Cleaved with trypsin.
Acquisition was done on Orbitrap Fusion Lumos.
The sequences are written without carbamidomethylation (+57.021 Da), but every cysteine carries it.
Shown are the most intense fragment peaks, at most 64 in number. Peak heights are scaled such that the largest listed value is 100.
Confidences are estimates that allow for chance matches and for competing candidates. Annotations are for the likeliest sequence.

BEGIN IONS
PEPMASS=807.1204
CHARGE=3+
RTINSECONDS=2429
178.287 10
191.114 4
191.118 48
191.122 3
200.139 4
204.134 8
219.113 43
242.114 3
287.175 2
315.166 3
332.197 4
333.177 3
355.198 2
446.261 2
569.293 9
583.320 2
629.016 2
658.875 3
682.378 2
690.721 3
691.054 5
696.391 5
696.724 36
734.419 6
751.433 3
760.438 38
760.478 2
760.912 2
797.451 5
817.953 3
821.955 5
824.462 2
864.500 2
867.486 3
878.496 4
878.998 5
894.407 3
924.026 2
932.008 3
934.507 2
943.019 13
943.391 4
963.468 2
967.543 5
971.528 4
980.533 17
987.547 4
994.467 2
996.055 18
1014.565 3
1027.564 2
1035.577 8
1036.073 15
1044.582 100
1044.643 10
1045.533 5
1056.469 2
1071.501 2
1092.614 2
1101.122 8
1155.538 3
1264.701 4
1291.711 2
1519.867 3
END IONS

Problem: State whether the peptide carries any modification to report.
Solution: None.

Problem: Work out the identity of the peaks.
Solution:
  204.134 y2 +GK
  333.177 y3 +E
  446.261 y4 +L
  583.320 y5 +H
  797.451 y7 +TL
  1264.701 y11
  1519.867 y13 +VR
  760.438 y13 2+
  817.953 y14 2+ +D
  867.486 y15 2+ +V
  924.026 y16 2+ +L
  967.543 y17 2+ +S
  996.055 y18 2+ +G
  1044.582 y19 2+ +P
  696.724 y19 3+
  1101.122 y20 2+ +L
  734.419 y20 3+
  219.113 b2 +AF
  332.197 b3 +L
  987.547 b18 2+
  315.166 y3-H2O
  751.433 y13-H2O 2+
  1036.073 y19-NH3 2+
  1092.614 y20-NH3 2+
  1035.577 b19-NH3 2+
  191.118 a2
  242.114 internal-PGS
  355.198 internal-LPGS
  569.293 internal-PGSLVD

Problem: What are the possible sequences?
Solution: AFLPGSLVDVRPVRDTLHLEGK (secure, 99%)